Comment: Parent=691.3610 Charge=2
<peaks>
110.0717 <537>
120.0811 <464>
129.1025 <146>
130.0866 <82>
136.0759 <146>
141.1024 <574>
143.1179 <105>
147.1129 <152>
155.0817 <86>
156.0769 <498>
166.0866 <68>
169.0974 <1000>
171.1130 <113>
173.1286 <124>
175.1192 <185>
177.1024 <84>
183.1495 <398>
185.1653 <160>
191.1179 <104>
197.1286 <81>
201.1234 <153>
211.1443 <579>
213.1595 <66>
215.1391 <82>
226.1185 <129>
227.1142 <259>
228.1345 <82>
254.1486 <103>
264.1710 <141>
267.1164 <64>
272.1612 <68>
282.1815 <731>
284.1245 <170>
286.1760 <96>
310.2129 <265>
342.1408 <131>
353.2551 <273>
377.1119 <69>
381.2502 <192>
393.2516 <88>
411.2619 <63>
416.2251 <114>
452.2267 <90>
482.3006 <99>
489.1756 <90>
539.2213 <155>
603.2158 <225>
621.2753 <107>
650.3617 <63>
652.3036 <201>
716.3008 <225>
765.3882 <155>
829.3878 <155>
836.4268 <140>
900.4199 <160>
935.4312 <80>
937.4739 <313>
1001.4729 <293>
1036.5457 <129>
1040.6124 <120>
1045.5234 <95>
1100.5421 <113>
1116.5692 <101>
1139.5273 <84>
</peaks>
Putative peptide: APLVTALLNM(ox)DAH
Probability: 0.99
Mods: oxidation on M10; Elemental formula: C60H100N16O19S; Monoisotopic mass: 1380.7071 Da; Precursor mass error: +0.2 ppm; Cleavages seen: 11 of 12; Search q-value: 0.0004
Peak annotations: 110.0717 [immonium H] | 141.1024 [a2] | 156.0769 [y1] | 169.0974 [b2] | 173.1286 [VT-28 internal] | 183.1495 [PL-28 internal] | 185.1653 [LV-28 internal] | 201.1234 [VT internal] | 211.1443 [PL internal] | 213.1595 [LV internal] | 227.1142 [y2] | 228.1345 [LN internal] | 254.1486 [VTA-18 internal] | 264.1710 [b3-18] | 272.1612 [VTA internal] | 282.1815 [b3] | 286.1760 [TAL internal] | 310.2129 [PLV internal] | 342.1408 [y3] | 353.2551 [a4] | 377.1119 [NM(ox)D internal] | 381.2502 [b4] | 411.2619 [PLVT internal] | 482.3006 [b5] | 489.1756 [y4] | 539.2213 [y5-64] | 603.2158 [y5] | 652.3036 [y6-64] | 716.3008 [y6] | 765.3882 [y7-64] | 829.3878 [y7] | 836.4268 [y8-64] | 900.4199 [y8] | 937.4739 [y9-64] | 1001.4729 [y9] | 1036.5457 [y10-64] | 1100.5421 [y10]

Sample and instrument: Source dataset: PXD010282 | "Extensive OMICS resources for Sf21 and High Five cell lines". Species in the dataset: Spodoptera frugiperda and Trichoplusia ni. Experimental condition: strain: Sf21; material: cells; extract: tryptic peptides, high pH reversed-phase prefractionated; method: MaxQuant Andromeda peak list, HCD FTMS. The protease here was trypsin. Note that fragments of known charge are reported as if singly charged.